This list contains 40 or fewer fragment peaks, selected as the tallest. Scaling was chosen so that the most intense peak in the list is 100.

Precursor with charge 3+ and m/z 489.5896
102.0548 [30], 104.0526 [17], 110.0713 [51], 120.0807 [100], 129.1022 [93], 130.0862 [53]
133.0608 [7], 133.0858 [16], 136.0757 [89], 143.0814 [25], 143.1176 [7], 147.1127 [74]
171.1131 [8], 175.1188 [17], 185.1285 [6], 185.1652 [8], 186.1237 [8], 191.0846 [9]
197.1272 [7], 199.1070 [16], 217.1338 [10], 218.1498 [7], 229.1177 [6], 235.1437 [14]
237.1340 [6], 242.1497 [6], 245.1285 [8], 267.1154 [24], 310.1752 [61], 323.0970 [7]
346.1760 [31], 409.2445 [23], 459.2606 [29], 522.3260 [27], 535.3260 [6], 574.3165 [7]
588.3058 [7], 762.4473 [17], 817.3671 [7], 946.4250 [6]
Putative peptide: TPFLENDQLVYK
Confidence: firm
Precursor error: +1.1 ppm; Share of listed intensity explained: 71%; Protein match: Phosphogluconate dehydratase (edd, Q9ZKB3); Protein positions: 383-394; Taxon: Helicobacter pylori
Fragment ions:
102.0548 → imm(E)
120.0807 → imm(F)
129.1022 → y1-18
130.0862 → y1-17
136.0757 → imm(Y)
147.1127 → y1
171.1131 → a2
199.1070 → b2
217.1338 → internal PF-28
242.1497 → internal QL
245.1285 → internal PF
310.1752 → y2
346.1760 → b3
409.2445 → y3
459.2606 → b4
522.3260 → y4
588.3058 → b5
817.3671 → b7

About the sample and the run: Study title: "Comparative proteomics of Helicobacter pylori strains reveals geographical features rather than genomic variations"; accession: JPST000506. The sample: organism: Helicobacter pylori. Digestion: trypsin.